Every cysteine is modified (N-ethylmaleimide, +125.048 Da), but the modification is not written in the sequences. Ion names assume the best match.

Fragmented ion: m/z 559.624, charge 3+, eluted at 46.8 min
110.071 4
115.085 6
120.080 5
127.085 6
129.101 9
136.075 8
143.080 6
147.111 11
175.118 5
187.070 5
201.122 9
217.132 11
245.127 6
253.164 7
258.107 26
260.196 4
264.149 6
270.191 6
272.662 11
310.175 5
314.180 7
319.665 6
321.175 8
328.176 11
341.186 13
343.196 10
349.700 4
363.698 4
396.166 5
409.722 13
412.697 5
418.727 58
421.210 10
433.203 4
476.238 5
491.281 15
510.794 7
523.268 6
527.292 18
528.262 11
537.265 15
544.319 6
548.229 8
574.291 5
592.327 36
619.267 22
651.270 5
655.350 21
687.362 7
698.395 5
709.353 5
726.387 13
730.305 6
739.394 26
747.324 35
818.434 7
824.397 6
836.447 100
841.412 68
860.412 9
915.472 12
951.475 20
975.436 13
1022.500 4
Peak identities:
120.080	immonium F
127.085	b2-NH3++
129.101	y1-H2O
147.111	y1
187.070	internal AD
201.122	internal LS
217.132	internal PF-CO
245.127	internal PF
253.164	b2-NH3
258.107	internal EQ
264.149	b4++
270.191	b2
319.665	b5-NH3++
321.175	y3
328.176	b5++
363.698	b6++
409.722	y8-H2O++
412.697	b7-NH3++
418.727	y8++
421.210	b7++
476.238	y9++
491.281	y5
527.292	b4
592.327	y6
655.350	b5
698.395	a6
709.353	b6-NH3
726.387	b6
739.394	y7
818.434	y8-H2O
836.447	y8
841.412	b7
951.475	y9
1022.500	y10
Call: LREQQADPFTGLSSK (secure, 99%)
PTMs: none; Chemical formula: C72H117N21O25; Backbone bonds with an ion: 10 of 14; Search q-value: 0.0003; Observed mass: 1675.850 Da; Order not fixed by the main ion series: L1-R2, E3-Q4, G11-L12

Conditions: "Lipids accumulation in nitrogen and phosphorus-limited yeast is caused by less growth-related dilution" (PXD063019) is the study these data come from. Species in the dataset: Yarrowia lipolytica and Rhodotorula toruloides. Sample details: strain: IFO0880; material: cells; method: label-free data-dependent acquisition, Orbitrap Fusion Lumos. Digestion of the proteins employed trypsin. Fragmentation mode: HCD.